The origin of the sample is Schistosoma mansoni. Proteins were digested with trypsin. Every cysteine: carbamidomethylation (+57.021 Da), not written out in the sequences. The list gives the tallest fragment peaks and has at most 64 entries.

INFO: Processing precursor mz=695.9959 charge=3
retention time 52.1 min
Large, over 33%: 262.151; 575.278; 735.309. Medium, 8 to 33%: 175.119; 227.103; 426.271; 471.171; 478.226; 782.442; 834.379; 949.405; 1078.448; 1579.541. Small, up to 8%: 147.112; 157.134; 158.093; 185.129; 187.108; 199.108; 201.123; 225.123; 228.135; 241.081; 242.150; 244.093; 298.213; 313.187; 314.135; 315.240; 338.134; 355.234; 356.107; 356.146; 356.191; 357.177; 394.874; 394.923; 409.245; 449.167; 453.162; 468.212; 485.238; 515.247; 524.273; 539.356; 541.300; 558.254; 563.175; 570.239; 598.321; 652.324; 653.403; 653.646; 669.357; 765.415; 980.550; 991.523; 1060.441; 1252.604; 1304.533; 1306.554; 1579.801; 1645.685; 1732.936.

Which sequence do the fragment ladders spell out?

The precursor has m/z 695.9959 and charge 3+, which gives a neutral mass of 2084.966 Da.

y ladder as read from the C-terminus, with water plus a proton (19.018) as the base:
y1 175.119: +156.101 = R
y2 262.151: +87.032 = S
y4 478.226: +216.075 = a gap that may be D + T, or E + S (this step gives no order)
y5 575.278: +97.052 = P
y6 735.309: +160.031 = C(+57.02)
y7 834.379: +99.070 = V
y8 949.405: +115.026 = D
y9 1078.448: +129.043 = E
y11 1304.533: +226.085 = a gap that may be E + P (this step gives no order)
Remainder from the last y ion to MH+: 781.44 = unidentified residues

b ladder, read from the N-terminal end, beginning with a proton (1.007):
b2 185.129: +184.122 = a gap that may be A + L/I (this step gives no order)
b3 298.213: +113.084 = L/I
b4 426.271: +128.058 = Q
b5 539.356: +113.085 = L/I
b6 653.403: +114.047 = N
b7 782.442: +129.039 = E
b? 1252.604: +470.162 = unidentified residues

From these steps alone: [184.122 Da]LQLNE[226.085 Da]EDVCP[216.075 Da]SR. Leu and Ile weigh the same, so both are written L.

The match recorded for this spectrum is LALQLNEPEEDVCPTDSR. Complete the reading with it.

- LA: calculated 184.121, observed 184.122
- PE: calculated 226.095, observed 226.085
- TD: calculated 216.075, observed 216.075
Peptide mass: 2084.968 Da (calculated).

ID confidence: high
Fragment annotation: 175.119: y1, 262.151: y2, 478.226: y4, 575.278: y5, 735.309: y6, 834.379: y7, 949.405: y8, 1078.448: y9, 1304.533: y11, 185.129: b2, 298.213: b3, 426.271: b4, 539.356: b5, 653.403: b6, 782.442: b7, 1252.604: b11, 158.093: y1-NH3, 558.254: y5-NH3, 1060.441: y9-H2O, 409.245: b4-NH3, 765.415: b7-NH3, 157.134: a2, 199.108: PT internal, 227.103: EP internal, 228.135: LN internal, 242.150: LQ internal, 244.093: NE internal, 313.187: ALQ internal, 314.135: PTD internal, 338.134: EPE-H2O internal, 355.234: LQL internal, 356.146: EPE internal, 356.191: QLN internal, 357.177: LNE internal, 471.171: PEED internal, 485.238: QLNE internal, 570.239: PEEDV internal